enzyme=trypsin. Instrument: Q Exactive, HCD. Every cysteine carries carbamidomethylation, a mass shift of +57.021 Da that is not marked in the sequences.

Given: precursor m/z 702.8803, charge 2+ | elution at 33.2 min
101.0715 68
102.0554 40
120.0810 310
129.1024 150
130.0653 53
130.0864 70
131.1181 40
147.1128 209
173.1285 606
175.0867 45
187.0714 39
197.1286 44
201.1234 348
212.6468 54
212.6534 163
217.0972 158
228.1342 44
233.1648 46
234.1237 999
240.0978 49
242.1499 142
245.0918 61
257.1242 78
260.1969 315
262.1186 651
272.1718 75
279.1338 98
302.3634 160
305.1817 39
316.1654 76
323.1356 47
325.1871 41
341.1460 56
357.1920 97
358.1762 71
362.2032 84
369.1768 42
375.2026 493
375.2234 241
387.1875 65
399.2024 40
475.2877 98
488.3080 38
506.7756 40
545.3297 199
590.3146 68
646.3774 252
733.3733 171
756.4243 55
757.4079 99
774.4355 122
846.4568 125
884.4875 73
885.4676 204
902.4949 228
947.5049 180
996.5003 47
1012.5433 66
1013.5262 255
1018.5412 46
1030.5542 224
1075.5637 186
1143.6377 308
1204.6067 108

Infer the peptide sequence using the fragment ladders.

With m/z 702.8803 and charge 2+, the precursor has a neutral mass of 1403.746 Da.

Stepping through the y ions from the C-terminus, beginning from water plus a proton (19.018):
y1 147.1128: +128.0950 = K
y2 260.1969: +113.0841 = L/I
y3 375.2234: +115.0265 = D
y4 488.3080: +113.0846 = L/I
y5 545.3297: +57.0217 = G
y6 646.3774: +101.0477 = T
y7 774.4355: +128.0581 = Q
y8 902.4949: +128.0594 = Q
y9 1030.5542: +128.0593 = Q
y10 1143.6377: +113.0835 = L/I
From the last y ion to the intact peptide (MH+): 261.12 = tentatively F + N, order unknown

b ions: N-terminus first, starting mass one proton (1.007):
b2 262.1186: +261.1113 = tentatively F + N, order unknown
b3 375.2026: +113.0840 = L/I

Partial sequence: [261.1113]LQQQTGLDLK. Any L could be I.

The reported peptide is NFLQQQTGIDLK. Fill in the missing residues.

261.1113 = NF (calculated 261.111)
Its calculated mass is 1403.741 Da, and the precursor gives 1403.746.

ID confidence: 0.99
Explained peaks: 101.0715 = imm(Q), 120.0810 = imm(F), 129.1024 = y1-H2O, 130.0864 = y1-NH3, 147.1128 = y1, 234.1237 = a2, 242.1499 = int LQ, 245.0918 = b2-NH3, 257.1242 = int QQ, 260.1969 = y2, 262.1186 = b2, 357.1920 = b3-H2O, 358.1762 = b3-NH3, 375.2026 = b3, 375.2234 = y3, 387.1875 = int TGID, 488.3080 = y4, 506.7756 = y9-H2O++, 545.3297 = y5, 646.3774 = y6, 756.4243 = y7-H2O, 757.4079 = y7-NH3, 774.4355 = y7, 884.4875 = y8-H2O, 885.4676 = y8-NH3, 902.4949 = y8, 1012.5433 = y9-H2O, 1013.5262 = y9-NH3, 1030.5542 = y9, 1143.6377 = y10